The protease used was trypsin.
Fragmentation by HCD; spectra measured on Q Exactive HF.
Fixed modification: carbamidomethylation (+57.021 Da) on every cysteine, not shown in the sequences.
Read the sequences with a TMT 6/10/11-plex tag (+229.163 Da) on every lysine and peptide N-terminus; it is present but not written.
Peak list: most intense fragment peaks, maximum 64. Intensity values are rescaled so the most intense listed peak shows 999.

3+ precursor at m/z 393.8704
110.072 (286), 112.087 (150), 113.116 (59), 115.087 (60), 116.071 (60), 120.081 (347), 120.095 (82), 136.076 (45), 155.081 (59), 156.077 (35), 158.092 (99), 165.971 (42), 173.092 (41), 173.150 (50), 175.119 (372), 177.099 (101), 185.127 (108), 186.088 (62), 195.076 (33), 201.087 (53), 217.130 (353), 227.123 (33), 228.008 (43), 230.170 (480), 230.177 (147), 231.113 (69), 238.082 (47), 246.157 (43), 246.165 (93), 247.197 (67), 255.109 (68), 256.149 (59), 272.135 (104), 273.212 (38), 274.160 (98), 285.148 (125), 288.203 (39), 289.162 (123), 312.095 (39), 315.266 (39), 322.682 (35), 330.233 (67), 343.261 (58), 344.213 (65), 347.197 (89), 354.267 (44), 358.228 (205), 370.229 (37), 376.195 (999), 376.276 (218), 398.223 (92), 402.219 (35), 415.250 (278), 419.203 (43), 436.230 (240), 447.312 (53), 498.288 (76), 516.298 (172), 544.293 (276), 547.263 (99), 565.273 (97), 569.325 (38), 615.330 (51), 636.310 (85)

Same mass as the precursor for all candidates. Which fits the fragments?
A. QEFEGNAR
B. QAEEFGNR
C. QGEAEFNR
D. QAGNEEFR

QGEAEFNR, choice C.

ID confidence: 99%
Assigned peaks: y1 175.119 | y2 289.162 | y3 436.230 | y4 565.273 | y5 636.310 | b1 358.228 | b2 415.250 | b3 544.293 | b4 615.330 | y1-17 158.092 | y2-17 272.135 | y3-17 419.203 | y4-18 547.263 | b2-17 398.223 | a1 330.233 | a3 516.298 | Imm-R-17 112.087 | Imm-F 120.081 | intact tag 230.170